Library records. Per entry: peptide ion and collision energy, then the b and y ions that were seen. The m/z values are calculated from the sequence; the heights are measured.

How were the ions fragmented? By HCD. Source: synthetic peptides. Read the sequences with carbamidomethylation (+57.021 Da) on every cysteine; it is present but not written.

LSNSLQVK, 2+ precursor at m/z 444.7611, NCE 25
147.113: I = 19.0 y(1)
201.123: I = 52.3 b(2)
244.166: I = 3.7 y(4)²⁺
246.181: I = 8.7 y(2)
315.166: I = 2.9 b(3)
344.703: I = 3.8 y(6)²⁺
388.219: I = 4.3 y(7)²⁺
402.198: I = 4.8 b(4)
487.324: I = 11.6 y(4)
574.356: I = 28.7 y(5)
688.399: I = 100.0 y(6)
775.431: I = 96.4 y(7)

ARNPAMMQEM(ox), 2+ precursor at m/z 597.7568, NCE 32
166.053: I = 89.6 y(1)
228.146: I = 10.9 b(2)
255.643: I = 2.0 b(5)²⁺
295.096: I = 25.1 y(2)
321.163: I = 2.8 b(6)²⁺
342.188: I = 25.0 b(3)
386.683: I = 1.9 b(7)²⁺
423.154: I = 9.2 y(3)
439.241: I = 3.0 b(4)
450.713: I = 1.7 b(8)²⁺
510.278: I = 39.4 b(5)
515.234: I = 3.4 b(9)²⁺
554.195: I = 8.8 y(4)
641.319: I = 100.0 b(6)
685.235: I = 3.0 y(5)
772.359: I = 74.3 b(7)
853.325: I = 3.1 y(7)
900.418: I = 71.2 b(8)
1029.460: I = 42.6 b(9)

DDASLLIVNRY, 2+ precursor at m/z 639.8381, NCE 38
182.081: I = 1.7 y(1)
231.061: I = 78.6 b(2)
302.098: I = 35.0 b(3)
338.182: I = 7.6 y(2)
389.130: I = 21.0 b(4)
389.235: I = 1.1 y(6)²⁺
452.225: I = 24.5 y(3)
502.214: I = 8.6 b(5)
551.294: I = 71.0 y(4)
615.298: I = 3.8 b(6)
664.378: I = 99.6 y(5)
777.462: I = 100.0 y(6)
890.546: I = 31.6 y(7)
977.578: I = 28.4 y(8)
1048.615: I = 6.2 y(9)

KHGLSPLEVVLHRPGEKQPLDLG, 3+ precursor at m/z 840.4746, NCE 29
189.123: I = 16.7 y(2)
266.161: I = 54.6 b(2)
323.183: I = 8.5 b(3)
436.267: I = 21.2 b(4)
481.277: I = 19.9 b(9)²⁺
514.287: I = 67.2 y(5)
523.299: I = 17.8 b(5)
733.933: I = 14.8 b(13)²⁺
829.473: I = 23.2 y(15)²⁺
862.478: I = 15.1 b(8)
939.539: I = 22.3 b(17)²⁺
999.063: I = 34.8 y(18)²⁺
1003.568: I = 31.8 b(18)²⁺
1042.579: I = 32.7 y(19)²⁺
1053.557: I = 24.0 y(10)
1099.121: I = 17.5 y(20)²⁺
1127.631: I = 100.0 y(21)²⁺
1209.659: I = 16.9 y(11)

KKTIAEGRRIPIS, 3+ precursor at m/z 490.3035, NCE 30
106.050: I = 5.9 y(1)
129.102: I = 33.1 b(2)²⁺
257.197: I = 5.3 b(2)
316.187: I = 1.2 y(3)
399.751: I = 27.3 y(7)²⁺
499.791: I = 2.7 y(9)²⁺
556.333: I = 6.6 y(10)²⁺
606.857: I = 95.7 y(11)²⁺
670.904: I = 100.0 y(12)²⁺
671.409: I = 65.8 b(6)

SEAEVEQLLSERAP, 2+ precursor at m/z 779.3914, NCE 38
116.071: I = 19.6 y(1)
187.108: I = 8.1 y(2)
217.082: I = 100.0 b(2)
288.119: I = 57.7 b(3)
343.209: I = 27.1 y(3)
417.162: I = 39.6 b(4)
472.251: I = 15.3 y(4)
516.230: I = 8.2 b(5)
559.283: I = 62.2 y(5)
672.367: I = 57.2 y(6)
785.452: I = 39.1 y(7)
913.510: I = 36.0 y(8)
1042.553: I = 69.7 y(9)
1141.621: I = 37.1 y(10)
1270.664: I = 13.2 y(11)
1341.701: I = 9.5 y(12)

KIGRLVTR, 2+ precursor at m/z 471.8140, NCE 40
175.119: I = 100.0 y(1)
242.186: I = 4.6 b(2)
276.167: I = 3.1 y(2)
299.208: I = 1.8 b(3)
351.224: I = 4.2 y(6)²⁺
375.235: I = 5.2 y(3)
407.767: I = 4.2 y(7)²⁺
488.319: I = 9.9 y(4)
568.393: I = 1.7 b(5)
667.461: I = 2.6 b(6)
701.442: I = 3.5 y(6)
768.509: I = 2.2 b(7)